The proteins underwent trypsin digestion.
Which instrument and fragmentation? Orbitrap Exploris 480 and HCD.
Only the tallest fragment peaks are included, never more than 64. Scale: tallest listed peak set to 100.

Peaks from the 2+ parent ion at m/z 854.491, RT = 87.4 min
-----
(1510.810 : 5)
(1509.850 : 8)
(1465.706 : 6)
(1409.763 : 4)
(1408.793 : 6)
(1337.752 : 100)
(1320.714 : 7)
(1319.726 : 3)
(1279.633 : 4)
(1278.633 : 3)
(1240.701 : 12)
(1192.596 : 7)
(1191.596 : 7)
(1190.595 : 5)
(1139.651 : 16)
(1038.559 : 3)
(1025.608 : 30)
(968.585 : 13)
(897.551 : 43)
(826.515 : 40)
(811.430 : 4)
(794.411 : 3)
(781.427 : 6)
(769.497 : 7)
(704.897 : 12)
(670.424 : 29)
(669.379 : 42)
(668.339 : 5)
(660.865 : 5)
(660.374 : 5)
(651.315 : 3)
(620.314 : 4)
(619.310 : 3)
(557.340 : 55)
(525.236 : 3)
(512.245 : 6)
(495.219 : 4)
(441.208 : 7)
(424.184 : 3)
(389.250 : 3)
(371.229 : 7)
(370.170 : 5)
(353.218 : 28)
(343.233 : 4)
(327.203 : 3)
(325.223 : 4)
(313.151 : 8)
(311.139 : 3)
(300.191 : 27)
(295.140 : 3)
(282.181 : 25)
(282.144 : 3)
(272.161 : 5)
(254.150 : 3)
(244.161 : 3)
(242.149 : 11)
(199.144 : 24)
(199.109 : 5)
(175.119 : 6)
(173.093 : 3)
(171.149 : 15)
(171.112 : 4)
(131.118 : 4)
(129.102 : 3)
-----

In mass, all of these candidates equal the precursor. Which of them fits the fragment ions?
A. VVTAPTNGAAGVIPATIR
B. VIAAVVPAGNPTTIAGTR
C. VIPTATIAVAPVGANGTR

Choice A, VVTAPTNGAAGVIPATIR.

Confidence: 99%
Labelled peaks: {"175.12": "y1", "389.25": "y3", "557.34": "y5", "670.42": "y6", "769.50": "y7", "826.52": "y8", "897.55": "y9", "968.59": "y10", "1025.61": "y11", "1139.65": "y12", "1240.70": "y13", "1337.75": "y14", "669.38": "y14^2", "1408.79": "y15", "704.90": "y15^2", "1509.85": "y16", "199.14": "b2", "300.19": "b3", "371.23": "b4", "811.43": "b9", "1038.56": "b12", "1319.73": "b15", "1320.71": "y14-NH3", "660.37": "y14-H2O^2", "660.87": "y14-NH3^2", "282.18": "b3-H2O", "353.22": "b4-H2O", "171.15": "a2", "343.23": "a4", "171.11": "internal-PT-CO", "173.09": "internal-TA", "199.11": "internal-PT", "254.15": "internal-VTA-H2O", "272.16": "internal-VTA", "295.14": "internal-PTN-H2O", "313.15": "internal-PTN", "370.17": "internal-PTNG", "441.21": "internal-PTNGA", "512.25": "internal-PTNGAA"}